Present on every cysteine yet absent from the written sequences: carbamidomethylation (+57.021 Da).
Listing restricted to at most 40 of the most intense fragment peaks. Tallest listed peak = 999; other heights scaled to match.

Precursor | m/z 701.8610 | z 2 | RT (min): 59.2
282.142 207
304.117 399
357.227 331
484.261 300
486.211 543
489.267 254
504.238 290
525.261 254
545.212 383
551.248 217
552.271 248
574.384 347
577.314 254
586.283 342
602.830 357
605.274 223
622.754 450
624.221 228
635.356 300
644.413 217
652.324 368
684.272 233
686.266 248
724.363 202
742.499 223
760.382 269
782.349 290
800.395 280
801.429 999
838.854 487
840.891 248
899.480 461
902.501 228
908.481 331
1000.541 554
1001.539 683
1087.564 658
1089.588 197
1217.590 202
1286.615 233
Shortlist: {"VSESTVTIEFYK": "90%"}
PTMs: none; Chemical formula: C64H99N13O22; Calculated monoisotopic mass: 1401.7028 Da; Mass error: +3.3 ppm; Explained intensity: 31%; Residues whose order the peaks leave open: S2-E3, V6-I8, E9-K12
Matched peaks: 486.211 b(5)-H2O, 504.238 b(5), 586.283 y(4), 652.324 y(11)²⁺, 899.480 y(7), 1000.541 y(8), 1001.539 y(8) 13C, 1087.564 y(9), 1286.615 y(11)-NH3

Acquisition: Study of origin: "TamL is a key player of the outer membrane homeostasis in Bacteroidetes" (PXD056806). In terms of species, the sample is from Flavobacterium johnsoniae. Conditions of this sample: medium: CYE medium. Peptides were produced with trypsin as the protease. Measurements were performed with timsTOF Pro as the instrument.